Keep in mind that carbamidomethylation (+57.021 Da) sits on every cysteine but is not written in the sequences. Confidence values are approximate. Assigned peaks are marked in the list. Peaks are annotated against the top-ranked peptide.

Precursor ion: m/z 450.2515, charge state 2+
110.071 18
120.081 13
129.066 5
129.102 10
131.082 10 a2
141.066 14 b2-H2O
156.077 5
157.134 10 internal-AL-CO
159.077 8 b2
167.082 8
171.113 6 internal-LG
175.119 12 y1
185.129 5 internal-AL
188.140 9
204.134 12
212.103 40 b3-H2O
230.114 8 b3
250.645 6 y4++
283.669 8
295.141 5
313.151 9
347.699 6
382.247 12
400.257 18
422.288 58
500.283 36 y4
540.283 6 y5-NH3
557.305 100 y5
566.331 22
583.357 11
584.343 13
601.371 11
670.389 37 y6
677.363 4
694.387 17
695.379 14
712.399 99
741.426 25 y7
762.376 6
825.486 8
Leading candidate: GTALGPVER
Confidence in the match: 99%
Elemental formula: C38H66N12O13; Calculated mass: 898.4872 Da; Precursor mass error: +1.4 ppm; Share of listed intensity explained: 45%; Bond coverage: 5 of 8; Protein: Aldose 1-epimerase (galm, Q6DHD6); Location: 10-18; Organism: Danio rerio; Peptide ends: one end was not made by the enzyme; Order not shown by the fragments: G1-T2, P6-E8

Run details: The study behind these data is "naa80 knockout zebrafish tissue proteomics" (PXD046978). The analysed material came from Danio rerio. Zebrafish carrying CRISPR knockout alleles of naa80, the actin N-terminal acetyltransferase, were used to test whether Naa80 acetylates actins in vivo. Skeletal muscle, heart and gut from wild-type, heterozygous and homozygous (two allele) adult fish were analysed by shotgun proteomics to read actin N-terminal acetylation status. enzyme=trypsin. MS/MS on Orbitrap Exploris 480, fragmentation by HCD.